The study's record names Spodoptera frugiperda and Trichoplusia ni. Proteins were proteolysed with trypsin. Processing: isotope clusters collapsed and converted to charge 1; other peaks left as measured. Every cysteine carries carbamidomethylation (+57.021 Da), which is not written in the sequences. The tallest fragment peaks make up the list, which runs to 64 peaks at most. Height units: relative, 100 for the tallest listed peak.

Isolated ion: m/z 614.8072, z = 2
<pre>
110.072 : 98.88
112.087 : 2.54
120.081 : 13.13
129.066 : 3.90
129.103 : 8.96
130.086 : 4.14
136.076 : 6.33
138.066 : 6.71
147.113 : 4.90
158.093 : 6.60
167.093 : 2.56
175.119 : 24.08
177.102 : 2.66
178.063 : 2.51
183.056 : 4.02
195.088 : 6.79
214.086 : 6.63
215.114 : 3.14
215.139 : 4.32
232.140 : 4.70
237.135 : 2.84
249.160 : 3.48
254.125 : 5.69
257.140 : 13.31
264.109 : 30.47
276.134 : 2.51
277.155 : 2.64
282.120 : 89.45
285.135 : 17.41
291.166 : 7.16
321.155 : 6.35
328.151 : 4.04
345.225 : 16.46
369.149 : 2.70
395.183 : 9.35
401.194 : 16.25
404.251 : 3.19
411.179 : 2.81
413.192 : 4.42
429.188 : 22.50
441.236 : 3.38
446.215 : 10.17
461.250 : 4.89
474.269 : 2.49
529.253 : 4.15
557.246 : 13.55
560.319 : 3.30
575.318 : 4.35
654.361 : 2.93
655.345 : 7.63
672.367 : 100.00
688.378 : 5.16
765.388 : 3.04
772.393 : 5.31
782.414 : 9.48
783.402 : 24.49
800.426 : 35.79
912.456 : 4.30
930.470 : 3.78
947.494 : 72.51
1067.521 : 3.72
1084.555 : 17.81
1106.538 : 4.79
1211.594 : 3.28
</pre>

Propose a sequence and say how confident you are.
SGHFQPTELGR
Confidence in the match: 99%

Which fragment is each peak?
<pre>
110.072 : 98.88 [imm H]
112.087 : 2.54 [imm R-NH3]
120.081 : 13.13 [imm F]
129.066 : 3.90 [none]
129.103 : 8.96 [none]
130.086 : 4.14 [none]
136.076 : 6.33 [none]
138.066 : 6.71 [none]
147.113 : 4.90 [none]
158.093 : 6.60 [y1-NH3]
167.093 : 2.56 [internal-GH-CO]
175.119 : 24.08 [y1]
177.102 : 2.66 [none]
178.063 : 2.51 [none]
183.056 : 4.02 [none]
195.088 : 6.79 [internal-GH]
214.086 : 6.63 [none]
215.114 : 3.14 [y2-NH3]
215.139 : 4.32 [none]
232.140 : 4.70 [y2]
237.135 : 2.84 [none]
249.160 : 3.48 [none]
254.125 : 5.69 [a3]
257.140 : 13.31 [internal-HF-CO]
264.109 : 30.47 [b3-H2O]
276.134 : 2.51 [internal-FQ]
277.155 : 2.64 [none]
282.120 : 89.45 [b3]
285.135 : 17.41 [internal-HF]
291.166 : 7.16 [none]
321.155 : 6.35 [none]
328.151 : 4.04 [internal-PTE]
345.225 : 16.46 [y3]
369.149 : 2.70 [none]
395.183 : 9.35 [none]
401.194 : 16.25 [a4]
404.251 : 3.19 [none]
411.179 : 2.81 [b4-H2O]
413.192 : 4.42 [internal-HFQ]
429.188 : 22.50 [b4]
441.236 : 3.38 [internal-PTEL]
446.215 : 10.17 [none]
461.250 : 4.89 [none]
474.269 : 2.49 [y4]
529.253 : 4.15 [a5]
557.246 : 13.55 [b5]
560.319 : 3.30 [none]
575.318 : 4.35 [y5]
654.361 : 2.93 [y6-H2O]
655.345 : 7.63 [y6-NH3]
672.367 : 100.00 [y6]
688.378 : 5.16 [none]
765.388 : 3.04 [none]
772.393 : 5.31 [none]
782.414 : 9.48 [y7-H2O]
783.402 : 24.49 [y7-NH3]
800.426 : 35.79 [y7]
912.456 : 4.30 [none]
930.470 : 3.78 [y8-NH3]
947.494 : 72.51 [y8]
1067.521 : 3.72 [y9-NH3]
1084.555 : 17.81 [y9]
1106.538 : 4.79 [none]
1211.594 : 3.28 [none]
</pre>

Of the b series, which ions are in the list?
b3, b4 and b5.